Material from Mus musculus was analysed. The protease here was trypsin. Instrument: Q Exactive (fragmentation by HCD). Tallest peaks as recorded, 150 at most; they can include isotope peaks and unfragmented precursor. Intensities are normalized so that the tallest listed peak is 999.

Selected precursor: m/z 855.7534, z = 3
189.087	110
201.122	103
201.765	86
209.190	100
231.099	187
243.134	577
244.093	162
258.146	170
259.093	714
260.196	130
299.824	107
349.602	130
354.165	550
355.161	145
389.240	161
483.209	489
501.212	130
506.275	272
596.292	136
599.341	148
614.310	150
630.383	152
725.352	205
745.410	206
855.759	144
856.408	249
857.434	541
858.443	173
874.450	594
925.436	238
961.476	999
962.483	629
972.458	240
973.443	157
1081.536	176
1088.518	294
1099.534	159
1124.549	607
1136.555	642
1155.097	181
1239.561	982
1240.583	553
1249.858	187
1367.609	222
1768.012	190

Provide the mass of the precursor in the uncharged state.
(m/z − 1.00728) × 3 = 2564.238 Da.

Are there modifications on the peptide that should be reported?
No, none.

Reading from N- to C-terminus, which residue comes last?
Lysine (K).

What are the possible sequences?
EELELLKEDVQDYSEDLQEIK 0.99

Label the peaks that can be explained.
231.099 = a_2; 243.134 = int EL; 244.093 = int QD; 258.146 = int KE; 259.093 = b_2; 260.196 = y_2; 354.165 = b_3-H2O; 389.240 = y_3; 483.209 = b_4-H2O; 501.212 = b_4; 596.292 = b_5-H2O; 614.310 = b_5; 630.383 = y_5; 725.352 = y_12-NH3²⁺; 745.410 = y_6; 857.434 = y_7-NH3; 858.443 = y_7-NH3 isotope; 874.450 = y_7; 961.476 = y_8; 962.483 = y_8 isotope; 1081.536 = b_9-H2O; 1088.518 = y_18-H2O²⁺; 1099.534 = b_9; 1124.549 = y_9; 1239.561 = y_10; 1367.609 = y_11

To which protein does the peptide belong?
Mitochondrial proton/calcium exchanger protein (Letm1, Q9Z2I0), residues 566 to 586.

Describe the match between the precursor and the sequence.
theoretical_mz=855.7533; error=+0.1 ppm.

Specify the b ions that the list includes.
b2, b4, b5 and b9.

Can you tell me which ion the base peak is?
The peak at m/z 961.476 is y_8: the last 8 residues (SEDLQEIK), charge 1+.